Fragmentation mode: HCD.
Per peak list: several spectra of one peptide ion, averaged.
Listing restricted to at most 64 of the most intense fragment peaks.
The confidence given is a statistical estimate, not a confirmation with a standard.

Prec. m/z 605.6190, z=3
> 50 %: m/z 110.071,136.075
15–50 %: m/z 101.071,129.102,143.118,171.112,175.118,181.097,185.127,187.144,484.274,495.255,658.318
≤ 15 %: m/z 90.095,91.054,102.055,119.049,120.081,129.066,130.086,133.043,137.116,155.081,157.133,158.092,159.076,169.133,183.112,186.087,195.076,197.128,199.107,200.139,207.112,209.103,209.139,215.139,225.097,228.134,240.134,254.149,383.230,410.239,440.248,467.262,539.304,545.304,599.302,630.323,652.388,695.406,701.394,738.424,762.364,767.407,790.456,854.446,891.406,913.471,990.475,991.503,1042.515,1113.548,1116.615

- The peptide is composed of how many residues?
  15 residues.

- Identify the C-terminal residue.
  The residue is arginine (R).

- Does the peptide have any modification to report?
  Yes, carbamidomethylation on C4 and carbamidomethylation on C7.

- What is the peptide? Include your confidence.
  1. IAYC[+57.0215]GVC[+57.0215]HSDLHQVR (confident, 99%)

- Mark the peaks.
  {"y1": 175.12, "y4": 539.30, "y5": 652.39, "y6": 767.41, "y7": 854.45, "y8": 991.50, "b2": 185.13, "y1-NH3": 158.09, "a2": 157.13, "imm Q": 101.07, "imm H": 110.07, "imm C(cam)": 133.04, "imm Y": 136.08}

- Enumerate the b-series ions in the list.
  b2.

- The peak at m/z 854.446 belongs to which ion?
  Identity of m/z 854.446: y7 - the last 7 residues (SDLHQVR), charge 1+.

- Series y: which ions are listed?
  y1, y4, y5, y6, y7 and y8.

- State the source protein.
  Aldehyde reductase YahK (yahK, P75691), residues 34 to 48.